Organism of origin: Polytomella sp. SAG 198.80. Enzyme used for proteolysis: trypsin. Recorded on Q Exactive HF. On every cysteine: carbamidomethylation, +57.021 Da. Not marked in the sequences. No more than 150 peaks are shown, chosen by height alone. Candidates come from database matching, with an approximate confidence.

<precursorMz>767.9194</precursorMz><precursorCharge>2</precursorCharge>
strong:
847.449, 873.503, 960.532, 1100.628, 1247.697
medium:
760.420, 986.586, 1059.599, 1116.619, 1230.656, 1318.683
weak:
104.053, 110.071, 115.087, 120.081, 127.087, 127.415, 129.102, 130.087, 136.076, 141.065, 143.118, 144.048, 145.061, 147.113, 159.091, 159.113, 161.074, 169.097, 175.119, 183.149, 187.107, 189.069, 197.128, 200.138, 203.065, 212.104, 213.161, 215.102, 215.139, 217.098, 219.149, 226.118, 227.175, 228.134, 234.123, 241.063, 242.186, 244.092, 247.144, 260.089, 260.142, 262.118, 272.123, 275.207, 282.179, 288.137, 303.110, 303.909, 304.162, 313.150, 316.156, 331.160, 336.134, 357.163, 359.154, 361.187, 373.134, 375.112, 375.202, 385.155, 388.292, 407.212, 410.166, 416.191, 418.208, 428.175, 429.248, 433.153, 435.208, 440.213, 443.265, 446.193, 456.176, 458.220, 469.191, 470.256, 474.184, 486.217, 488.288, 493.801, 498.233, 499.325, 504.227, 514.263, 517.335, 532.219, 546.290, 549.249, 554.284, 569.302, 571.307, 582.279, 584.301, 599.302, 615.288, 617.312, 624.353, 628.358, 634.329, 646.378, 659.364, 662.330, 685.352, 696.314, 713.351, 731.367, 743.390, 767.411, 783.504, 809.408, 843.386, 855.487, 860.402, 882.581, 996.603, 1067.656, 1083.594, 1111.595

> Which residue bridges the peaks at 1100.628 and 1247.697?
That is a gap of 147.069, so it matches phenylalanine (F) (residue mass 147.068).

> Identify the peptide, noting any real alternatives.
  MGVFNIINEELKK 0.99

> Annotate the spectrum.
147.11 [y1], 275.21 [y2], 388.29 [y3], 517.34 [y4], 646.38 [y5], 760.42 [y6], 873.50 [y7], 986.59 [y8], 493.80 [y8^2], 1100.63 [y9], 1247.70 [y10], 624.35 [y10^2], 189.07 [b2], 288.14 [b3], 435.21 [b4], 549.25 [b5], 662.33 [b6], 129.10 [y1-H2O], 130.09 [y1-NH3], 499.33 [y4-H2O], 743.39 [y6-NH3], 855.49 [y7-H2O], 1083.59 [y9-NH3], 532.22 [b5-NH3], 161.07 [a2], 260.14 [a3], 407.21 [a4], 200.14 [int. NI-CO], 219.15 [int. VF-CO], 227.18 [int. II], 228.13 [int. NI], 234.12 [int. FN-CO], 242.19 [int. LK], 244.09 [int. NE], 247.14 [int. VF], 262.12 [int. FN], 361.19 [int. VFN], 373.13 [int. NEE], 375.20 [int. FNI], 418.21 [int. GVFN], 486.22 [int. INEE], 488.29 [int. FNII], 104.05 [imm(M)], 120.08 [imm(F)]

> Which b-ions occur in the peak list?
b2, b3, b4, b5 and b6.

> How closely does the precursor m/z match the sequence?
Theoretical m/z = 767.9185, thus error = +1.1 ppm.

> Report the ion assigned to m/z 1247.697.
You are looking at y10 at m/z 1247.697, which corresponds to the last 10 residues (FNIINEELKK), charge 1+.

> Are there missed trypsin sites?
Yes, 1: after K12.